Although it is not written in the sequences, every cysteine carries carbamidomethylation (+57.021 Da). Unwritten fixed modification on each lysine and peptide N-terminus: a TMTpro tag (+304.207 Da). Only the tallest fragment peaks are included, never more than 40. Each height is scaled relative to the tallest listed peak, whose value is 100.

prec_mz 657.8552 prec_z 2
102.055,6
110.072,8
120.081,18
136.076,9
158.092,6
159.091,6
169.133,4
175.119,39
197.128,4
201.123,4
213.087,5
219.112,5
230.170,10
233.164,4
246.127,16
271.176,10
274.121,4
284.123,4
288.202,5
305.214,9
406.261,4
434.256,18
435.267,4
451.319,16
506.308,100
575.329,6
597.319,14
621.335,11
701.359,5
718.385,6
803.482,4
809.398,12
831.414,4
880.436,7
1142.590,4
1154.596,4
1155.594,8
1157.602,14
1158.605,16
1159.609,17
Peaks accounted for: 102.055 = immonium E | 120.081 = immonium F | 136.076 = immonium Y | 158.092 = y1-NH3 | 175.119 = y1 | 213.087 = int(PN[+0.9840]) | 219.112 = int(AF) | 271.176 = y2-NH3 | 284.123 = int(PN[+0.9840]A) | 288.202 = y2 | 305.214 = cleaved tag | 406.261 = a1 | 434.256 = b1 | 435.267 = y3 | 506.308 = y4 | 597.319 = b2 | 621.335 = y5 | 701.359 = y6-NH3 | 718.385 = y6 | 809.398 = b4 | 880.436 = b5
Proposed peptide: EYPN[+0.9840]AFIR
Match confidence: very strong, 99%
Could also be: nothing close
Modifications: deamidation on N4
Monoisotopic mass: 1313.6940 Da
Intensity explained: 66%
Protein match: Ribulose bisphosphate carboxylase small subunit 1A, chloroplastic (RBCS-1A, P10795)
Position in protein: 148-155

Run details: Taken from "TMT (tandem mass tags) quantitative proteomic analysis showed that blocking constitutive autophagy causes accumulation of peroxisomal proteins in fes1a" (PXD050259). Origin (species): Arabidopsis thaliana. The study asks how autophagy contributes to acquired thermotolerance in Arabidopsis lacking the HSP70 co-chaperone FES1a. atg7 and atg7 fes1a seedlings were heat-acclimated, exposed to lethal heat stress and allowed to recover for 24 h, with unstressed seedlings as controls, in three biological replicates. Proteomes were compared by TMT quantitative proteomics. The digestion used trypsin. Run on Q Exactive HF, fragmented with HCD.